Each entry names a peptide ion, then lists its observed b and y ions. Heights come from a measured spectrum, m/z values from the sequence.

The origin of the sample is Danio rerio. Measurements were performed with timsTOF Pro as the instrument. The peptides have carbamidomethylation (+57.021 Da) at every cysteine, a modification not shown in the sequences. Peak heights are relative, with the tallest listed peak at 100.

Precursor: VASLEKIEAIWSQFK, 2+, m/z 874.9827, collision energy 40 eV
[258.145:100] (b3)
[294.181:62] (y2)
[371.229:34] (b4)
[422.240:13] (y3)
[500.271:98] (b5)
[509.272:93] (y4)
[628.366:13] (b6)
[695.351:36] (y5)
[741.451:60] (b7)
[808.435:57] (y6)
[870.493:11] (b8)
[879.472:29] (y7)
[941.530:34] (b9)
[1008.515:62] (y8)
[1054.614:33] (b10)
[1121.599:32] (y9)
[1249.694:48] (y10)
[1327.726:11] (b12)

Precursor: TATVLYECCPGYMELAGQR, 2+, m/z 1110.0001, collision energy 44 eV
[274.140:32] (b3)
[303.178:37] (y2)
[360.199:100] (y3)
[373.208:53] (b4)
[431.236:38] (y4)
[486.292:51] (b5)
[544.320:18] (y5)
[649.356:43] (b6)
[673.363:14] (y6)
[778.398:38] (b7)
[804.403:27] (y7)
[938.429:20] (b8)
[967.467:28] (y8)
[1098.459:7] (b9)
[1121.541:29] (y10)
[1281.571:10] (y11)
[1415.597:30] (b12)
[1441.602:13] (y12)

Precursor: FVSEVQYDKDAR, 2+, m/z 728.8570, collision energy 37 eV
[246.156:86] (y2)
[247.144:62] (b2)
[334.176:32] (b3)
[361.183:37] (y3)
[463.219:100] (b4)
[489.278:94] (y4)
[562.287:55] (b5)
[604.305:53] (y5)
[690.346:22] (b6)
[767.368:22] (y6)
[853.409:27] (b7)
[895.427:34] (y7)
[968.436:31] (b8)
[994.495:43] (y8)
[1123.538:25] (y9)
[1210.570:21] (y10)
[1211.558:30] (b10)
[1282.595:9] (b11)

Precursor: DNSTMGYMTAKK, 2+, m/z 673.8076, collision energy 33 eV
[230.077:56] (b2)
[275.208:34] (y2)
[317.109:14] (b3)
[346.245:48] (y3)
[418.157:60] (b4)
[447.293:44] (y4)
[549.197:25] (b5)
[578.333:56] (y5)
[606.219:44] (b6)
[741.396:100] (y6)
[798.418:12] (y7)
[929.458:47] (y8)
[1030.506:29] (y9)
[1117.538:42] (y10)

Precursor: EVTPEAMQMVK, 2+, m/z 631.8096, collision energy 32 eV
[229.118:16] (b2)
[330.166:23] (b3)
[377.222:19] (y3)
[427.219:11] (b4)
[505.280:22] (y4)
[556.261:45] (b5)
[627.298:17] (b6)
[636.321:47] (y5)
[707.358:21] (y6)
[758.339:5] (b7)
[836.400:40] (y7)
[886.398:23] (b8)
[933.453:100] (y8)
[1017.438:5] (b9)
[1034.501:19] (y9)

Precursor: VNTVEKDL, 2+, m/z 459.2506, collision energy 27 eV
[214.119:9] (b2)
[247.129:12] (y2)
[315.166:11] (b3)
[375.224:100] (y3)
[504.266:89] (y4)
[543.277:24] (b5)
[603.335:41] (y5)
[704.383:75] (y6)
[786.399:5] (b7)
[818.425:26] (y7)

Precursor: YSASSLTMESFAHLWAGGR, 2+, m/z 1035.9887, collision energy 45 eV
[289.162:33] (y3)
[360.199:31] (y4)
[409.172:6] (b4)
[496.204:8] (b5)
[546.278:32] (y5)
[609.288:23] (b6)
[659.362:35] (y6)
[710.336:35] (b7)
[796.421:100] (y7)
[841.376:6] (b8)
[867.458:22] (y8)
[1014.527:12] (y9)
[1101.559:8] (y10)
[1230.601:14] (y11)
[1361.642:7] (y12)
[1462.690:16] (y13)

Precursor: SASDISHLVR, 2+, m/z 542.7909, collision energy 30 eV
[246.108:7] (b3)
[274.187:13] (y2)
[361.135:16] (b4)
[387.271:13] (y3)
[474.219:9] (b5)
[524.330:35] (y4)
[611.362:100] (y5)
[698.310:6] (b7)
[724.446:24] (y6)
[811.394:4] (b8)
[839.473:20] (y7)
[910.463:4] (b9)
[926.505:20] (y8)
[997.543:6] (y9)

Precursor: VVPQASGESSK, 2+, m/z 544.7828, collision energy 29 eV
[507.241:56] (y5)
[594.273:58] (y6)
[665.310:100] (y7)
[793.369:38] (y8)
[890.421:16] (y9)

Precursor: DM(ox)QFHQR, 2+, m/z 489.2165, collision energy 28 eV
[263.070:38] (b2)
[303.178:57] (y2)
[391.128:44] (b3)
[440.236:100] (y3)
[538.197:33] (b4)
[587.305:87] (y4)
[675.255:18] (b5)
[715.363:55] (y5)
[803.314:35] (b6)

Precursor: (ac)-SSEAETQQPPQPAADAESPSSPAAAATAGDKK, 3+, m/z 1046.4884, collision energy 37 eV
[346.124:36] (b3)
[417.162:10] (b4)
[500.775:45] (y11²⁺)
[518.293:8] (y5)
[544.291:55] (y12²⁺)
[546.204:13] (b5)
[619.341:22] (y6)
[636.333:100] (y14²⁺)
[647.252:21] (b6)
[679.849:35] (y15²⁺)
[690.378:20] (y7)
[761.415:33] (y8)
[775.310:23] (b7)
[837.402:24] (y18²⁺)
[903.369:33] (b8)
[908.440:48] (y20²⁺)
[956.966:42] (y21²⁺)
[1020.995:7] (y22²⁺)
[1069.522:47] (y23²⁺)
[1118.048:7] (y24²⁺)
[1174.606:17] (y13)
[1182.077:38] (y25²⁺)
[1246.107:36] (y26²⁺)
[1296.630:39] (y27²⁺)